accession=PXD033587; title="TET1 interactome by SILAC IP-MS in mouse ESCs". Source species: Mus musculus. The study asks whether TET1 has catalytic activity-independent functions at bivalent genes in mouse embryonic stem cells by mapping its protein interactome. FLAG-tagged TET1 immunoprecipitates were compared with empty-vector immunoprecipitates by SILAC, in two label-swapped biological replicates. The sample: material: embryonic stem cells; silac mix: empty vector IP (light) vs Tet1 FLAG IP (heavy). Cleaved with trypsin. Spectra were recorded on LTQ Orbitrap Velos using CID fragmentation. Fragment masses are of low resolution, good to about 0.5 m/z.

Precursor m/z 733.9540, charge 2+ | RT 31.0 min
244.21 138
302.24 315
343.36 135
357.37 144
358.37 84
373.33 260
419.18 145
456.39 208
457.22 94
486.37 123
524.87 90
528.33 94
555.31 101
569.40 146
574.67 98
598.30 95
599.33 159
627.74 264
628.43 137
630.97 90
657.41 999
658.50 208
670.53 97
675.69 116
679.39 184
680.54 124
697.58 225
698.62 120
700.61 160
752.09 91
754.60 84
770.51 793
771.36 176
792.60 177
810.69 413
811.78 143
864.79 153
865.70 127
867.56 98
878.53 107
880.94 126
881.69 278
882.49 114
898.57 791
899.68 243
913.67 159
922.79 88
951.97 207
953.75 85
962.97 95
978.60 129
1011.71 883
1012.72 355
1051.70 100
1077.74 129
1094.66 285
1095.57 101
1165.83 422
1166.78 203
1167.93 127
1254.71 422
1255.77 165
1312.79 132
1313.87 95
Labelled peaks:
- 657.41: y6
- 1011.71: y9
- 770.51: y7
- 898.57: y8
- 1254.71: y12
- 1165.83: b12
- 810.69: b8
- 1012.72: y9+i
- 302.24: y2
- 1094.66: b11
- 373.33: y3
- 899.68: y8+i
- 697.58: b7
- 658.50: y6+i
- 456.39: b5
- 1166.78: b12+i
- 679.39: b7-18
- 792.60: b8-18
- 771.36: y7+i
- 1255.77: y12+i
- 569.40: b6
- 357.37: b4
- 811.78: b8+i
- 1312.79: b13
- 1077.74: b11-17
- 486.37: y4
- 698.62: b7+i
- 1095.57: b11+i
- 867.56: b9
- 1313.87: b13+i
Ranked matches:
1. VISGVLQLGNIAFK[Label:13C(6)15N(2)]	high, 99%
Chemical formula: C62[13C]6H115N15[15N]2O18 | Monoisotopic mass: 1465.8748 Da | Intensity explained: 68% | Bond coverage: 11 of 13 | Organism: Mus musculus | Precursor neutral mass: 1465.893 Da | Order not fixed by the main ion series: V1-I2, S3-G4